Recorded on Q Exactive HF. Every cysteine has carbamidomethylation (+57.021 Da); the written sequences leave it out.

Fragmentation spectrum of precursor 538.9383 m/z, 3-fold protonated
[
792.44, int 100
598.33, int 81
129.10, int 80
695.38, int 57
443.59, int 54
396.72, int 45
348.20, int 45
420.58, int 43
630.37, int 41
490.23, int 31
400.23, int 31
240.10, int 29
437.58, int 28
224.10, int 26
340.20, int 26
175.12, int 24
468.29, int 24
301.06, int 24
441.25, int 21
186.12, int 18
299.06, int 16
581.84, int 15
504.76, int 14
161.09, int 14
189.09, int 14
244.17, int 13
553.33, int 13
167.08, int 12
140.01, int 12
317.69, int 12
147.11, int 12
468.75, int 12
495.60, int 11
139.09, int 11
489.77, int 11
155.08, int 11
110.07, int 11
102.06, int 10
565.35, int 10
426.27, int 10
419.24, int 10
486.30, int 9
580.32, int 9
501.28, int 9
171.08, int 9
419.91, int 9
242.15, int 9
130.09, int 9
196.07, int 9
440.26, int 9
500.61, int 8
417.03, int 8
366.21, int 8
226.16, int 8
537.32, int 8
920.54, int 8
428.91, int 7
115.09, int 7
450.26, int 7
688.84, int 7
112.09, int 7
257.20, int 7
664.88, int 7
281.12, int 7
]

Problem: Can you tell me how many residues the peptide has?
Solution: Its length is 15 residues.

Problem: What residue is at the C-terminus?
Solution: Arginine, R.

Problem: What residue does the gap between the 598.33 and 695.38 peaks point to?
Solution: The two peaks differ by 97.05; this matches proline (P), residue mass 97.05.

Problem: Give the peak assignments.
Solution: {"y1 +R": 175.12, "y3 +PQ": 400.23, "y4 +T": 501.28, "y5 +P": 598.33, "y6 +P": 695.38, "y6^2": 348.20, "y7 +P": 792.44, "y7^2": 396.72, "y8 +K": 920.54, "y10^2 +GK": 553.33, "y11^2 +G": 581.84, "y12^2 +P": 630.37, "y12^3": 420.58, "b2 +TS": 189.09, "y5-H2O": 580.32, "y13-H3PO4^2": 664.88, "b2-H2O": 171.08, "a2": 161.09, "int. PG": 155.08, "int. GK": 186.12, "int. KP": 226.16, "int. KK": 257.20, "int. PGGK": 340.20, "int. PGGKK": 468.29, "int. PGGKKP": 565.35, "Imm-R-NH3": 112.09}

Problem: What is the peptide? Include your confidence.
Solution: TSS(ph)PGGKKPPPTPQR, probability 95%